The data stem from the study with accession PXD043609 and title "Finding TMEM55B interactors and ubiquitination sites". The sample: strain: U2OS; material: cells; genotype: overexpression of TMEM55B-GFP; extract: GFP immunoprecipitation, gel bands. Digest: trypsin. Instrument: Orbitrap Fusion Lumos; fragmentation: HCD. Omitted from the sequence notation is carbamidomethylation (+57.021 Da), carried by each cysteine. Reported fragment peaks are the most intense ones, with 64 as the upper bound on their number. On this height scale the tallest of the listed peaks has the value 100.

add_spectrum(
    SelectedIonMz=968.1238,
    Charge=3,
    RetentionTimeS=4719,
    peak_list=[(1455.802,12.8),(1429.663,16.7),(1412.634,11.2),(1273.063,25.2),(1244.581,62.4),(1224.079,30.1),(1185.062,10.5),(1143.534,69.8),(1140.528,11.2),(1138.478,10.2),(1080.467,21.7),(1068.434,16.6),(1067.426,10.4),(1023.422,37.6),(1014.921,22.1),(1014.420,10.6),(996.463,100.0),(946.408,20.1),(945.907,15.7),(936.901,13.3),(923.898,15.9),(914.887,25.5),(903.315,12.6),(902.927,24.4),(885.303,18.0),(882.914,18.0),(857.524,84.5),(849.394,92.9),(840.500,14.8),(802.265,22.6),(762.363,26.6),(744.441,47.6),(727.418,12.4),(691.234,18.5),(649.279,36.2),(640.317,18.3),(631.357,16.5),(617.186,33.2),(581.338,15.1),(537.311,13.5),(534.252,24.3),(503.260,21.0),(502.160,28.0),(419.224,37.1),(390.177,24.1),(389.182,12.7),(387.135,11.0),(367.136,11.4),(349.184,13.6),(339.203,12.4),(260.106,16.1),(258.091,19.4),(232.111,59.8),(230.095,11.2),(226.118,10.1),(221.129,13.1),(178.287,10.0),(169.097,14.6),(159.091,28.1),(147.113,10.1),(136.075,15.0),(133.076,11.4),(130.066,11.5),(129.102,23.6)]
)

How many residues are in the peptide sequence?
It contains 25 residues.

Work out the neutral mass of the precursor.
2901.350 Da, from (m/z − 1.00728) × 3.

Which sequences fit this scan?
IKNFQILPCEDDGQTFFSLDDGNTK [99%]

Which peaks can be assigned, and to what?
129.102 = y1-H2O, 147.113 = y1, 230.095 = int PC-CO, 258.091 = int PC, 339.203 = b3-NH3, 387.135 = int PCE, 390.177 = int NFQ, 419.224 = y4, 502.160 = int PCED, 503.260 = int NFQI, 534.252 = y5, 617.186 = int PCEDD, 631.357 = b5, 649.279 = y6, 727.418 = b6-NH3, 744.441 = b6, 762.363 = y7, 840.500 = b7-NH3, 849.394 = y8, 857.524 = b7, 996.463 = y9, 1014.420 = y18-H2O++, 1014.921 = y18-H2O++ iso1, 1023.422 = y18++, 1143.534 = y10, 1185.062 = b20++, 1244.581 = y11, 1412.634 = y13-NH3, 1429.663 = y13

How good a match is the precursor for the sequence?
Calculated m/z 968.1236 implies an error of +0.2 ppm.

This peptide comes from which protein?
Growth factor receptor-bound protein 10 (GRB10, Q13322), residues 539 to 563.

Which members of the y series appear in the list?
y1, y4, y5, y6, y7, y8, y9, y10, y11, y13 and y18.